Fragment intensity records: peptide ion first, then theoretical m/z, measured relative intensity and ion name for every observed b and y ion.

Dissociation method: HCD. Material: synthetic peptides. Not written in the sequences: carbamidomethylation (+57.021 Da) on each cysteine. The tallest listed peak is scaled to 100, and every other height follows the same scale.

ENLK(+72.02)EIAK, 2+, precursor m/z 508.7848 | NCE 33
660.393; 100.0% <y5> | 147.113; 91.8% <y1> | 460.277; 71.8% <y4> |
218.150; 66.1% <y2> | 773.477; 51.7% <y6> | 331.234; 36.4% <y3> |
244.093; 22.2% <b2> | 387.242; 15.6% <y6++> | 887.520; 8.0% <y7> |
357.177; 3.3% <b3> | 279.150; 2.8% <b4++> | 330.700; 2.4% <y5++>

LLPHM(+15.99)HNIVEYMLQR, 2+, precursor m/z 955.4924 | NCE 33
1302.662; 100.0% <y10> | 842.408; 89.6% <y13++> | 1165.603; 67.2% <y9> |
938.476; 55.1% <y7> | 175.119; 45.2% <y1> | 227.175; 39.6% <b2> |
793.882; 36.1% <y12++> | 1051.560; 33.6% <y8> | 710.365; 28.6% <y5> |
839.408; 23.9% <y6> | 547.302; 14.6% <y4>

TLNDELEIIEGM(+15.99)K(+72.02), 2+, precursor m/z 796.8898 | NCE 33
552.233; 100.0% <y4> | 215.139; 98.4% <b2> | 665.317; 83.7% <y5> |
1020.528; 69.2% <y8> | 907.444; 68.7% <y7> | 778.401; 68.3% <y6> |
1378.641; 37.2% <y11> | 1149.571; 29.3% <y9> | 444.209; 23.9% <b4> |
1264.598; 22.0% <y10> | 573.251; 14.7% <b5> | 329.182; 14.0% <b3> |
815.378; 11.7% <b7>

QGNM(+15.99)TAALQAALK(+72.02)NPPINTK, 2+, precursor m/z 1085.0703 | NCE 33
669.393; 100.0% <y6> | 783.436; 17.8% <y7> | 572.340; 11.7% <y5> |
362.203; 11.1% <y3> | 1238.710; 7.7% <y11> | 1167.673; 5.7% <y10> |
1096.636; 5.7% <y9> | 983.552; 5.3% <y8> | 300.130; 4.8% <b3> |
1479.853; 4.5% <y13> | 1366.769; 4.2% <y12> | 1550.890; 4.1% <y14> |
248.160; 2.9% <y2> | 147.113; 2.4% <y1> | 1621.927; 2.3% <y15> |
475.287; 2.1% <y4> | 186.087; 2.1% <b2> | 811.467; 2.0% <y15++> |
803.372; 1.9% <b8> | 619.250; 1.7% <b6> | 447.166; 1.1% <b4>

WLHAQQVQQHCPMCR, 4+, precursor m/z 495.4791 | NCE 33
563.243; 100.0% <y4> | 175.119; 75.5% <y1> | 723.273; 55.3% <y5> |
860.332; 32.8% <y6> | 636.325; 16.4% <b5> | 430.670; 15.7% <y6++> |
771.840; 15.4% <y12++> | 560.582; 11.7% <y13+++> | 608.263; 10.4% <y9++> |
988.391; 10.3% <y7> | 282.125; 9.2% <y4++> | 466.190; 8.4% <y3> |
437.230; 6.3% <b3>

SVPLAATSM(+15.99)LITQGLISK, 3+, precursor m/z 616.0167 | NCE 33
746.441; 100.0% <y7> | 859.525; 38.0% <y8> | 517.334; 30.7% <y5> |
147.113; 27.7% <y1> | 234.145; 24.3% <y2> | 187.108; 19.2% <b2> |
347.229; 18.5% <y3> | 972.609; 16.6% <y9> | 645.393; 16.6% <y6> |
284.160; 6.7% <b3> | 373.724; 4.6% <y7++> | 1206.676; 4.4% <y11> |
460.313; 4.2% <y4> | 1449.798; 3.7% <y14> | 1119.644; 3.5% <y10> |
1307.724; 3.4% <y12> | 640.366; 2.7% <b7> | 830.471; 2.7% <y16++>

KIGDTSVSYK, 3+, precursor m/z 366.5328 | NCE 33
147.113; 100.0% <y1> | 397.208; 79.0% <y3> | 310.176; 41.6% <y2> |
496.277; 22.2% <y4> | 414.235; 16.4% <b4> | 583.309; 11.6% <y5> |
602.314; 8.3% <b6> | 258.145; 8.0% <b5++> | 299.208; 6.2% <b3>

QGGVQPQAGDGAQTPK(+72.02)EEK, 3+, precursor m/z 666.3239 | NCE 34
147.113; 100.0% <y1> | 803.415; 82.1% <y6> | 1066.491; 55.2% <b12> |
877.931; 50.6% <y16++> | 1174.559; 43.6% <y10> | 931.473; 35.5% <y7> |
276.155; 29.3% <y2> | 243.109; 20.9% <b3> | 861.408; 19.3% <b17++> |
616.294; 17.8% <y11++> | 466.240; 17.5% <y7++> | 342.177; 16.9% <b4> |
938.433; 12.5% <b10> | 925.929; 9.1% <b18++> | 1059.532; 7.2% <y9> |
695.347; 6.2% <b7>

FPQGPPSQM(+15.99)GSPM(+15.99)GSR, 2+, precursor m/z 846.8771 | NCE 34
632.276; 100.0% <y12++> | 175.119; 66.3% <y1> | 1320.567; 61.4% <y13> |
430.208; 58.6% <b4> | 773.343; 43.5% <y15++> | 245.128; 42.3% <b2> |
563.261; 42.3% <y5> | 1166.493; 37.4% <y11> | 660.787; 35.7% <y13++> |
1263.546; 35.7% <y12> | 707.314; 29.7% <y7> | 373.187; 29.5% <b3> |
1069.440; 23.2% <y10> | 1448.626; 22.8% <y14> | 319.172; 21.0% <y3> |
982.408; 12.6% <y9> | 1130.494; 12.6% <b11> | 583.750; 11.9% <y11++> |
854.349; 10.8% <y8> | 527.261; 10.2% <b5> | 711.346; 9.8% <b7> |
262.151; 8.2% <y2>

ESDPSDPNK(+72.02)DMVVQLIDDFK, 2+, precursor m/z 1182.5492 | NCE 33
524.235; 100.0% <y4> | 294.181; 92.9% <y2> | 637.319; 60.4% <y5> |
878.462; 50.8% <y7> | 409.208; 49.4% <y3> | 977.530; 45.2% <y8> |
1322.666; 43.8% <y11> | 147.113; 43.4% <y1> | 1207.639; 32.1% <y10>

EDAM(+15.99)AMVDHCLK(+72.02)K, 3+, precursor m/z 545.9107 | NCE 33
147.113; 100.0% <y1> | 347.229; 70.0% <y2> | 245.077; 33.2% <b2> |
460.313; 26.8% <y3> | 316.114; 8.0% <b3>

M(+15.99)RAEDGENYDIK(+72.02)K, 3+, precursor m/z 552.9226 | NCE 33
347.229; 100.0% <y2> | 575.340; 86.4% <y4> | 676.272; 69.6% <b6> |
460.313; 59.7% <y3> | 805.315; 53.9% <b7> | 738.403; 43.0% <y5> |
619.250; 42.4% <b5> | 919.357; 40.5% <b8> | 852.446; 31.2% <y6> |
147.113; 30.1% <y1> | 504.223; 26.3% <b4> | 375.181; 7.7% <b3> |
304.144; 7.1% <b2> | 369.705; 5.7% <y5++> | 1197.448; 4.9% <b10> |
310.129; 4.2% <b5++> | 338.640; 4.1% <b6++> | 1310.532; 4.1% <b11> |
541.714; 3.7% <b9++> | 403.161; 3.0% <b7++> | 981.489; 2.7% <y7> |
252.615; 2.0% <b4++> | 460.182; 2.0% <b8++> | 230.660; 1.5% <y3++> |
426.727; 1.4% <y6++>